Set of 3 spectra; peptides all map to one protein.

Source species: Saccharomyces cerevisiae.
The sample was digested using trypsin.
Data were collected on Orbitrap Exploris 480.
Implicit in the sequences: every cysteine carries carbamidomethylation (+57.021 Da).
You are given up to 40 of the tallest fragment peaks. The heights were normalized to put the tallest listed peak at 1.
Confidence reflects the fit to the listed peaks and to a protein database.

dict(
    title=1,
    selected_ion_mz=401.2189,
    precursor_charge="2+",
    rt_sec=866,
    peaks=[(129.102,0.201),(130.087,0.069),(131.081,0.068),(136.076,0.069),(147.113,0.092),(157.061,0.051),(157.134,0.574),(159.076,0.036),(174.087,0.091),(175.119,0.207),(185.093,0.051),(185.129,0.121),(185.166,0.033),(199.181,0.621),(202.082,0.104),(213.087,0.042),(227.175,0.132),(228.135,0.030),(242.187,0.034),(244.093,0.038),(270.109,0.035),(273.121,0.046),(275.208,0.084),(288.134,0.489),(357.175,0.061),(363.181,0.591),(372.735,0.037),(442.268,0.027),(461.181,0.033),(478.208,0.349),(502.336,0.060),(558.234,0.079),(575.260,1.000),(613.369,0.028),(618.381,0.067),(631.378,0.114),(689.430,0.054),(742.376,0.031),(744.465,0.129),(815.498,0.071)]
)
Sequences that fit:
1. ILPDGMR, probability 0.98
Fragment annotation: y1 = 175.119 | int. PD-CO = 185.093 | a2 = 199.181 | int. PD = 213.087 | b2 = 227.175 | int. PDG = 270.109 | y5(2+) = 288.134 | y3 = 363.181 | y4-NH3 = 461.181 | y4 = 478.208 | y5-NH3 = 558.234 | y5 = 575.260

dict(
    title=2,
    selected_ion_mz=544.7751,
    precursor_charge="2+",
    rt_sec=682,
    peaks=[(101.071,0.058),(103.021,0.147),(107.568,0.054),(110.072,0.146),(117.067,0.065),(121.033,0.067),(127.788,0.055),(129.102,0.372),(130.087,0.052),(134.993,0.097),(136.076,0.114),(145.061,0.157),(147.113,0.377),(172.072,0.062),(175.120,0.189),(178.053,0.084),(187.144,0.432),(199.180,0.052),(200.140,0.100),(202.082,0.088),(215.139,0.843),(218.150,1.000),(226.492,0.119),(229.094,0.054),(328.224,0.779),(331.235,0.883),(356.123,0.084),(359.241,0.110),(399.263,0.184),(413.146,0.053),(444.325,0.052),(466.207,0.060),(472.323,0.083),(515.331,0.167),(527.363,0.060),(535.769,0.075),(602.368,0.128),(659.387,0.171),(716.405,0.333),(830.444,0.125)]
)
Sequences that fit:
1. SGGGNGGSGVAIR, probability 0.99
Fragment annotation: a2 = 117.067 | b2 = 145.061 | int. GGG = 172.072 | y1 = 175.120 | b3 = 202.082 | int. GGN = 229.094 | b5-NH3 = 356.123 | y3 = 359.241 | b6-NH3 = 413.146 | y5 = 515.331 | precursor-H2O(2+) = 535.769 | y6 = 602.368 | y7 = 659.387 | y8 = 716.405 | y9 = 830.444

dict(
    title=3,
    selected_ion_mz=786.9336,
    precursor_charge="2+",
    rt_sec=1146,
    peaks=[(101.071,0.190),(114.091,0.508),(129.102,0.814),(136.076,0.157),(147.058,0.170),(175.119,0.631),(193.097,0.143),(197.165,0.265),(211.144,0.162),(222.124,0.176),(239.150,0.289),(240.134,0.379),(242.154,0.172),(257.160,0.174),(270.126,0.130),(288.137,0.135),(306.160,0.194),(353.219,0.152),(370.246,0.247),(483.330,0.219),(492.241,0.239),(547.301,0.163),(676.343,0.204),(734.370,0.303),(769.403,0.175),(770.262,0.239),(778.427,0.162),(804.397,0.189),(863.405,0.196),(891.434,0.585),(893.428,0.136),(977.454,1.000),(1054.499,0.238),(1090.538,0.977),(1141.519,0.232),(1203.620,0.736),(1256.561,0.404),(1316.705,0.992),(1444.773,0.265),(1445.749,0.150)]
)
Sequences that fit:
1. KQLLINELESTER, probability 0.99
Fragment annotation: imm(Q) = 101.071 | y1 = 175.119 | b2-H2O = 239.150 | b2-NH3 = 240.134 | b2 = 257.160 | b3-NH3 = 353.219 | b3 = 370.246 | b4 = 483.330 | y4 = 492.241 | y6 = 734.370 | precursor-NH3(2+) = 778.427 | y7 = 863.405 | y8 = 977.454 | y9 = 1090.538 | y10 = 1203.620 | y11 = 1316.705 | y12 = 1444.773

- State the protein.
  Minichromosome maintenance protein 5 (MCM5, P29496).

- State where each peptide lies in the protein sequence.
  SGGGNGGSGVAIR (312-324), ILPDGMR (399-405), KQLLINELESTER (631-643).

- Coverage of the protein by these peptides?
  Coverage = 33/775 residues = 4%.